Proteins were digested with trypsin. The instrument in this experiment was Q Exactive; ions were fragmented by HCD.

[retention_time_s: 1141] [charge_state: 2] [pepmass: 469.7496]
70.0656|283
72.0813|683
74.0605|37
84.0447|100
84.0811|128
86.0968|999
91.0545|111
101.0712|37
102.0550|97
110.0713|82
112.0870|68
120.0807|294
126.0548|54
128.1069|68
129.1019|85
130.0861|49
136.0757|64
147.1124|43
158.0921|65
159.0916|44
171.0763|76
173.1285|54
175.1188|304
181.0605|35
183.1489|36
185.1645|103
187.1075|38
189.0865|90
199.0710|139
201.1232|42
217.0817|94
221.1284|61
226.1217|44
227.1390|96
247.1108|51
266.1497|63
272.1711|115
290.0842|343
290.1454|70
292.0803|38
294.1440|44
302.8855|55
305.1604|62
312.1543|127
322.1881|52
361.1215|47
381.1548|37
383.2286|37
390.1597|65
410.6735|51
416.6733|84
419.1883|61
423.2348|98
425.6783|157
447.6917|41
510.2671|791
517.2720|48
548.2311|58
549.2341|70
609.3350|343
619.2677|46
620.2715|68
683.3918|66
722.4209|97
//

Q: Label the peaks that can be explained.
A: 175.1188: y1 +R, 322.1881: y2 +F, 423.2348: y3 +T, 510.2671: y4 +S, 609.3350: y5 +V, 722.4209: y6 +L, 217.0817: b2 +ES, 158.0921: y1-NH3, 305.1604: y2-NH3, 199.0710: b2-H2O, 312.1543: b3-H2O, 102.0550: a1, 189.0865: a2, 173.1285: SL-CO internal, 187.1075: VS internal, 201.1232: SL internal, 72.0813: V immonium, 74.0605: T immonium, 84.0447: E-H2O immonium, 86.0968: L/I immonium, 112.0870: R-NH3 immonium, 120.0807: F immonium

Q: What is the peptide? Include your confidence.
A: {"ESLVSTFR": "very high"}

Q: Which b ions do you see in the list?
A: b2.

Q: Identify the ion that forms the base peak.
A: The signal at m/z 86.0968 is annotated L/I immonium: the immonium ion of leucine or isoleucine.

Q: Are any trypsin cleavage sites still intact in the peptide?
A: None present.